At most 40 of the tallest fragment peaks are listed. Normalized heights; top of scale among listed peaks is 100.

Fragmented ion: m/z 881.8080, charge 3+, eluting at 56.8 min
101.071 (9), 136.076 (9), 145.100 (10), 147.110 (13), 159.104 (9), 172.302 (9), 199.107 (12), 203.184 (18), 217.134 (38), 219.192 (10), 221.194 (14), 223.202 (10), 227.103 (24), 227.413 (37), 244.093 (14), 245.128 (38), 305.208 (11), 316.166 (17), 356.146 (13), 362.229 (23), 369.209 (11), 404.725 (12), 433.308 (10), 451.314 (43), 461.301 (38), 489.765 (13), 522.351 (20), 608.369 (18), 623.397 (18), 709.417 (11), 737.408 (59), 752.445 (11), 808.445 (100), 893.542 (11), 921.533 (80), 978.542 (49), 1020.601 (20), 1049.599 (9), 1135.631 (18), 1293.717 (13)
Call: [iTRAQ8plex]-GVFEAIVDQSPFAPEETAK[iTRAQ8plex]
Conf.: 99%
Modifications: an iTRAQ 8-plex tag on the N-terminus and an iTRAQ 8-plex tag on K19
Molecular formula: C106[13C]14H187N27[15N]2O37
Mass error: -1.2 ppm
Backbone bonds with an ion: 14 of 18
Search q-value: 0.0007
Organism: Capra hircus
Precursor neutral mass: 2642.402 Da
Residues the ladder does not order: Q9-S10, P11-A13, P14-E15
Explained peaks:
immonium Q	101.071
internal PE-CO	199.107
internal PF-CO	217.134
internal PE	227.103
internal DQ	244.093
internal PF	245.128
internal PFA	316.166
internal PEE	356.146
b(1)	362.229
a(2)	433.308
y(1)	451.314
b(2)	461.301
y(6) 2+	489.765
y(2)	522.351
b(3)	608.369
y(3)	623.397
a(4)	709.417
b(4)	737.408
y(4)	752.445
b(5)	808.445
a(6)	893.542
b(6)	921.533
y(6)	978.542
b(7)	1020.601
b(8)	1135.631
y(9)	1293.717

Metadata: The sample is from Capra hircus. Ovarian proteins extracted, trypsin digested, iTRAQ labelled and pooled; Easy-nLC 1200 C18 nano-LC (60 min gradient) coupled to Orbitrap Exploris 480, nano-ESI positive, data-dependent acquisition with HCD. Recorded for this sample: strain: Anhui white goat; material: ovary; itraq mix: prepubertal and pubertal ovaries. The sample was digested using trypsin.